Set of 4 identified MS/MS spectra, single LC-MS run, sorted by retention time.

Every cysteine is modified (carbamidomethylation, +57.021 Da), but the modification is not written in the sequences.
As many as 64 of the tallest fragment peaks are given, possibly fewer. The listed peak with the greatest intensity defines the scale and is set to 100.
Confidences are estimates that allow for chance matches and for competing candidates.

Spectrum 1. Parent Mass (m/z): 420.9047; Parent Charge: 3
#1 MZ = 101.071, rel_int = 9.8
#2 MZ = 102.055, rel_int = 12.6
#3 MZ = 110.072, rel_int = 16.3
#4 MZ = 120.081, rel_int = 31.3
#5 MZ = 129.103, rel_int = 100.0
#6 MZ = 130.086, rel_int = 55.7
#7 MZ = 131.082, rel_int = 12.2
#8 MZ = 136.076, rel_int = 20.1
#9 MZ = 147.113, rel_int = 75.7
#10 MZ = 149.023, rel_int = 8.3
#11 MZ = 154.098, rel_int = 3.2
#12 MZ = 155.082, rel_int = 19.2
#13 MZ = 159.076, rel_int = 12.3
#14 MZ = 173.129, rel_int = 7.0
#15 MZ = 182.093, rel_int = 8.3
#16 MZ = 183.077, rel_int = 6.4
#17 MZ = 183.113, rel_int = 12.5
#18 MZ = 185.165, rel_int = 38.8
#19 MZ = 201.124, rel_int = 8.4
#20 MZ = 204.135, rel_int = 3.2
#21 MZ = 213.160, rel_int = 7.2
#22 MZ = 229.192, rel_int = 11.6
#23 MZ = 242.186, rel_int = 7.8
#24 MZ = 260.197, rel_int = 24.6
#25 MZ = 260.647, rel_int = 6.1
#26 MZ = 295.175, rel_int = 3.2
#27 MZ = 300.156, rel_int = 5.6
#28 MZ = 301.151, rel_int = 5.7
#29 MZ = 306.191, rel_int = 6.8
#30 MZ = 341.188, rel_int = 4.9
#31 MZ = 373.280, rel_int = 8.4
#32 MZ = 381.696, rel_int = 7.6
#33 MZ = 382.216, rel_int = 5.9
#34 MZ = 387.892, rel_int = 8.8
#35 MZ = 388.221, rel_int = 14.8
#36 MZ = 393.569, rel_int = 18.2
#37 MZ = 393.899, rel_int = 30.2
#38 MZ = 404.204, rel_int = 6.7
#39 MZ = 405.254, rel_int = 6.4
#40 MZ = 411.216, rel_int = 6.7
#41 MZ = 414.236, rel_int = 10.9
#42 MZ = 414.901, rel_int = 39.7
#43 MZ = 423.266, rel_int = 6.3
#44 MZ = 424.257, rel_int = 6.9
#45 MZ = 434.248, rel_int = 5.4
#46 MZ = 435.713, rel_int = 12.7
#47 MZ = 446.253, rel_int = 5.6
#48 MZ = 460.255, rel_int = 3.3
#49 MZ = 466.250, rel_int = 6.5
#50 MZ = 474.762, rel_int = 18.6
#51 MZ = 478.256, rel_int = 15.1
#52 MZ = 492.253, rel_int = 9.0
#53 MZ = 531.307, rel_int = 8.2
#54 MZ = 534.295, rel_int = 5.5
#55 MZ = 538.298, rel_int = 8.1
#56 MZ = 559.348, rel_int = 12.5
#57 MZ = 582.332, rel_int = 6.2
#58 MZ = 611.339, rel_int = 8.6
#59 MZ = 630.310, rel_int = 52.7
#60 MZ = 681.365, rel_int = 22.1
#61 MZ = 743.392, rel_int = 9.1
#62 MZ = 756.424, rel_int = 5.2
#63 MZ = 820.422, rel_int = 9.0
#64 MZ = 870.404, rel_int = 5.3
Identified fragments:
m/z 101.07: a1
m/z 102.06: E immonium
m/z 129.10: y1-H2O
m/z 130.09: y1-NH3
m/z 147.11: y1
m/z 182.09: b2-H2O
m/z 183.08: b2-NH3
m/z 242.19: y2-H2O
m/z 260.20: y2
m/z 295.18: b3-H2O
m/z 300.16: int(GEI)
m/z 373.28: y3
m/z 414.90: precursor-H2O³⁺
m/z 424.26: b4-NH3
m/z 435.71: b8-H2O²⁺
m/z 466.25: y8-NH3²⁺
m/z 474.76: y8²⁺
m/z 492.25: b9-H2O²⁺
m/z 531.31: y9²⁺
m/z 538.30: b5-NH3
m/z 559.35: y5
m/z 756.42: y7-CH4SO
m/z 820.42: y7
Best match: QALKNM[+15.9949]GEILK 0.99

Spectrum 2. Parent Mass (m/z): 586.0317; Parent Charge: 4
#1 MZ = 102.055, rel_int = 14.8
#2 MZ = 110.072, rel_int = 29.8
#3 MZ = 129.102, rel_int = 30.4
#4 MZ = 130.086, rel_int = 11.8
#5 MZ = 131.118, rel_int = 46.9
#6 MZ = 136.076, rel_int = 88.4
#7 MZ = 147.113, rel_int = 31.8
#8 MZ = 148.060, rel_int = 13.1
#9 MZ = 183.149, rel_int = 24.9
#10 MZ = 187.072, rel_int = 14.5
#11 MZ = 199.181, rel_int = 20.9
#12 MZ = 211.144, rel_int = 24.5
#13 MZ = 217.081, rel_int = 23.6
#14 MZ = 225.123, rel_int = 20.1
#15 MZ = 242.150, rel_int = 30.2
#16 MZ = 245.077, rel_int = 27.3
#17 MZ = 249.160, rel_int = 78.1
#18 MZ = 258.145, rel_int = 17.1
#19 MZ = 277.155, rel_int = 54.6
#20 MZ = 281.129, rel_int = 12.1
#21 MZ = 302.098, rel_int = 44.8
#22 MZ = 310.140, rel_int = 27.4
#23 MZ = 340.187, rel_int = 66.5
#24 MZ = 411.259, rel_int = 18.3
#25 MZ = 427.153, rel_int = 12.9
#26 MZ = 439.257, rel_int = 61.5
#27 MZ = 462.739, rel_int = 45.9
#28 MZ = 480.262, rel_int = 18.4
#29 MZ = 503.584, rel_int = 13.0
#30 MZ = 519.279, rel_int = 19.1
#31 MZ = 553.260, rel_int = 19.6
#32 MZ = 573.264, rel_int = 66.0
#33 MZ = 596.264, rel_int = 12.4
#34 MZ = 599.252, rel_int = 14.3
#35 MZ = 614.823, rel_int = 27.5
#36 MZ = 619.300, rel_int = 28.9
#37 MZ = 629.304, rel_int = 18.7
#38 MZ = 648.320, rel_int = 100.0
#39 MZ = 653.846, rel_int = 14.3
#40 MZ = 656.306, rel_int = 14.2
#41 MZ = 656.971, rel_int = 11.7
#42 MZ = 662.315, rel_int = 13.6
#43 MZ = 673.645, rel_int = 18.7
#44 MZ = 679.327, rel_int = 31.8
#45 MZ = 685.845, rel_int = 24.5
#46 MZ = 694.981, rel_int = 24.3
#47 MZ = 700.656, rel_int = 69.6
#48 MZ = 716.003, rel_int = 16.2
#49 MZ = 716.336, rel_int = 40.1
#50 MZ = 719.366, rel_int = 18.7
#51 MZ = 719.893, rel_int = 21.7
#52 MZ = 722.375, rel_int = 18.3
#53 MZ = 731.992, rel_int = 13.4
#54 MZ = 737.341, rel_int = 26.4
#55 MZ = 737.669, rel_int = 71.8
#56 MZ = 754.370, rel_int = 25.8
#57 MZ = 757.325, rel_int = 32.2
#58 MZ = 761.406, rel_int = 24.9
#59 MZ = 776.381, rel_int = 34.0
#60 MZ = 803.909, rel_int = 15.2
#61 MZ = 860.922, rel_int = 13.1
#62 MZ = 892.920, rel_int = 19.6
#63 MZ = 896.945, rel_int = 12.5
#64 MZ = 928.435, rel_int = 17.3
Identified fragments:
m/z 102.06: E immonium
m/z 110.07: H immonium
m/z 129.10: y1-H2O
m/z 130.09: y1-NH3
m/z 136.08: Y immonium
m/z 147.11: y1
m/z 225.12: b2-NH3
m/z 242.15: b2
m/z 619.30: y15³⁺
m/z 629.30: y10²⁺
m/z 653.85: y11-CH4SO²⁺
m/z 662.32: y16³⁺
m/z 685.85: y11²⁺
m/z 700.66: y17³⁺
m/z 722.38: y12-CH4SO²⁺
m/z 754.37: y12²⁺
m/z 892.92: y14²⁺
Best match: LQDEANYHLYGSRM[+15.9949]DRQTK 0.90

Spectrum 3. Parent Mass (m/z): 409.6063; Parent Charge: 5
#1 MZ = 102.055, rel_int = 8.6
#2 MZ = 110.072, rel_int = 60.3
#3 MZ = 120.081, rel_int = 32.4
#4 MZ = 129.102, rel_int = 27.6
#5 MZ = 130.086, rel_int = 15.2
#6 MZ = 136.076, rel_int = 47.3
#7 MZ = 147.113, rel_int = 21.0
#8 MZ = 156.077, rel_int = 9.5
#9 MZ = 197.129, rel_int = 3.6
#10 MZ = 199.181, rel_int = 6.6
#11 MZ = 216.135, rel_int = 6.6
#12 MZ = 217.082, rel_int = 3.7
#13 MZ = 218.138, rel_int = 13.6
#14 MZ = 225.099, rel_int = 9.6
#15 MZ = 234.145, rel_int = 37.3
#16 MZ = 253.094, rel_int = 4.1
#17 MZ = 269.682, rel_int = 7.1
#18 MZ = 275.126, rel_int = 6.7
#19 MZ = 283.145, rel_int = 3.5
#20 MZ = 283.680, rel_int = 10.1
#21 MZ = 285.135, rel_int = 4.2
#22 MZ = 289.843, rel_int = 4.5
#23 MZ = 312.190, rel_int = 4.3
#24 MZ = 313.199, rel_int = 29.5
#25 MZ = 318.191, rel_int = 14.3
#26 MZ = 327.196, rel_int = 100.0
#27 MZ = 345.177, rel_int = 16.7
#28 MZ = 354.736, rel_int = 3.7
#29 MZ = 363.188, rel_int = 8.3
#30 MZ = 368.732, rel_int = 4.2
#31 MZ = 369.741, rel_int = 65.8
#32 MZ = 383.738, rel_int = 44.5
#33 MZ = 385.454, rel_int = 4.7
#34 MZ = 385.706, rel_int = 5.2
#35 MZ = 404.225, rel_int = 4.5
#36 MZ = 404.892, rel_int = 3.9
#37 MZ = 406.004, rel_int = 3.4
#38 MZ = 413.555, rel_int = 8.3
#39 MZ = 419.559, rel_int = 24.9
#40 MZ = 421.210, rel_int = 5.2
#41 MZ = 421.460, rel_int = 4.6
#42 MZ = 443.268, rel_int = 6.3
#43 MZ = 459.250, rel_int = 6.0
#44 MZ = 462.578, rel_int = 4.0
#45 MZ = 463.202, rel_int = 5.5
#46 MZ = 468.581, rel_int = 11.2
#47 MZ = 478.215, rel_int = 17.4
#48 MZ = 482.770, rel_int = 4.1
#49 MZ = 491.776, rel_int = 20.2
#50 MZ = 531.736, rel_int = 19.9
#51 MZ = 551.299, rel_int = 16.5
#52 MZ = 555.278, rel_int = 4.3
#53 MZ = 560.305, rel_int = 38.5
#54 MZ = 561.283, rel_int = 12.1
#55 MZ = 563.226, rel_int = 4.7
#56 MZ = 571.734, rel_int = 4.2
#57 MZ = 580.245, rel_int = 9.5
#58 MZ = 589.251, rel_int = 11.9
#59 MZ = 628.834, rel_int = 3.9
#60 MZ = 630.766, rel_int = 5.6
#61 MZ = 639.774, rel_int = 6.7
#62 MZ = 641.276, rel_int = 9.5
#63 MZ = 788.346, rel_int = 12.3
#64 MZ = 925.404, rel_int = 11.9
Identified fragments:
m/z 102.06: E immonium
m/z 110.07: H immonium
m/z 120.08: F immonium
m/z 129.10: y1-H2O
m/z 130.09: y1-NH3
m/z 136.08: Y immonium
m/z 147.11: y1
m/z 216.14: y2-H2O
m/z 217.08: int(TN[+0.9840])
m/z 225.10: int(N[+0.9840]H-CO)
m/z 234.15: y2
m/z 253.09: int(N[+0.9840]H)
m/z 275.13: int(HH)
m/z 283.68: b5²⁺
m/z 285.14: int(HF)
m/z 289.84: b8³⁺
m/z 313.20: int(RGV)
m/z 318.19: b6-H2O²⁺
m/z 327.20: b6²⁺
m/z 345.18: y3-H2O
m/z 363.19: y3
m/z 383.74: b7²⁺
m/z 406.00: precursor-H2O⁵⁺
m/z 419.56: b11³⁺
m/z 463.20: y7²⁺
m/z 468.58: b12³⁺
m/z 478.22: y4
m/z 482.77: b9-H2O²⁺
m/z 491.78: b9²⁺
m/z 531.74: y8²⁺
m/z 551.30: b10-H2O²⁺
m/z 560.31: b10²⁺
m/z 561.28: b14³⁺
m/z 563.23: int(HFYD)
m/z 580.25: y9-H2O²⁺
m/z 589.25: y9²⁺
m/z 628.83: b11²⁺
m/z 630.77: y10-H2O²⁺
m/z 639.77: y10²⁺
m/z 641.28: y5
m/z 788.35: y6
m/z 925.40: y7
Best match: RPRGVSLTN[+0.9840]HHFYDESK 0.99

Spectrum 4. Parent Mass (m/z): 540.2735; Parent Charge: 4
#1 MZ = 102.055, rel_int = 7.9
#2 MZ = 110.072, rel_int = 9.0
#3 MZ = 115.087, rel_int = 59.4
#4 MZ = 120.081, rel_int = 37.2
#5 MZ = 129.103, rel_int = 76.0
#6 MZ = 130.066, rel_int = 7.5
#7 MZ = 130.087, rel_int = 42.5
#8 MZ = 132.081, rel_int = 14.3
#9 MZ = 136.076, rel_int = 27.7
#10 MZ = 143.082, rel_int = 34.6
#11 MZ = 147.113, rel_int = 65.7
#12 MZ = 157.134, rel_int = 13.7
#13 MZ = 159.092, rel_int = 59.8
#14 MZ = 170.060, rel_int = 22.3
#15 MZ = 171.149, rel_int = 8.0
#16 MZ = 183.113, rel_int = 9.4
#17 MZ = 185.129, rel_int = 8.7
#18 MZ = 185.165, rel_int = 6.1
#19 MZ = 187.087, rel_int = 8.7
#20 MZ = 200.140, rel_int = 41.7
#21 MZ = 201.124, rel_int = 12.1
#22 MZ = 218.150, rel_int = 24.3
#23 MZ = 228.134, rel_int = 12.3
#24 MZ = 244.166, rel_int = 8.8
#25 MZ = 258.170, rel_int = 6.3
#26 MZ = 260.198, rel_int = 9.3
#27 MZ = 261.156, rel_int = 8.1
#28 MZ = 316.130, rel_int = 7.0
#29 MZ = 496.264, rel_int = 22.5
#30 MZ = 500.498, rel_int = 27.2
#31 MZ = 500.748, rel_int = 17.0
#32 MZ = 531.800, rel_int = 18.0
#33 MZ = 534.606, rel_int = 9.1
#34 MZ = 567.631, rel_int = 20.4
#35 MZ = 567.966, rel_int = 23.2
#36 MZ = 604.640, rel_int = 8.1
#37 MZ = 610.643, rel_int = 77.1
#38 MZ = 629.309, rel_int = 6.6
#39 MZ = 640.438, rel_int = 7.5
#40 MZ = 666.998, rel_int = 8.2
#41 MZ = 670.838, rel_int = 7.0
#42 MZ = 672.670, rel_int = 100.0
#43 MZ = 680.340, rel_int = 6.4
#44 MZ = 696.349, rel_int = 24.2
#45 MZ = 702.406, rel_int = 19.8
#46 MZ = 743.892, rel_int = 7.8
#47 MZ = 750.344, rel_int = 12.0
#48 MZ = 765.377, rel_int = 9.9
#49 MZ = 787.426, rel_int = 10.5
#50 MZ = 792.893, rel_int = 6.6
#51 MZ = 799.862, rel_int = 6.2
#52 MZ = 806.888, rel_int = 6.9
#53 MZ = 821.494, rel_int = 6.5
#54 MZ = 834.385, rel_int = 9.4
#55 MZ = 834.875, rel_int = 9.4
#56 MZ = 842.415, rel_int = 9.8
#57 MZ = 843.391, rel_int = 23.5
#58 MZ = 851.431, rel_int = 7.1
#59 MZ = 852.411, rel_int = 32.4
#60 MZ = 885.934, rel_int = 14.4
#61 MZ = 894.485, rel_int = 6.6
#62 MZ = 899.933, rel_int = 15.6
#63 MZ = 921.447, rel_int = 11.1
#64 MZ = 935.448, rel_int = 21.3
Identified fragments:
m/z 102.06: E immonium
m/z 115.09: a2
m/z 129.10: y1-H2O
m/z 130.09: y1-NH3
m/z 136.08: Y immonium
m/z 143.08: b2
m/z 147.11: y1
m/z 157.13: int(IA-CO)
m/z 159.09: W immonium
m/z 185.13: int(IA)
m/z 200.14: y2-H2O
m/z 201.12: y2-NH3
m/z 218.15: y2
m/z 316.13: int(WE)
m/z 496.26: y13³⁺
m/z 534.61: y14³⁺
m/z 567.63: y15³⁺
m/z 567.97: y15³⁺ 13C
m/z 610.64: y16³⁺
m/z 672.67: y17³⁺
m/z 696.35: y18³⁺
m/z 743.89: y13²⁺
m/z 792.89: y14-NH3²⁺
Best match: AAWEVDSGRRNTYYASIAK 0.90

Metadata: Sample from Homo sapiens. Conditions of this sample: method: Q Exactive, LC-MS/MS. Enzymatic digestion was performed using trypsin. Dissociation method: HCD.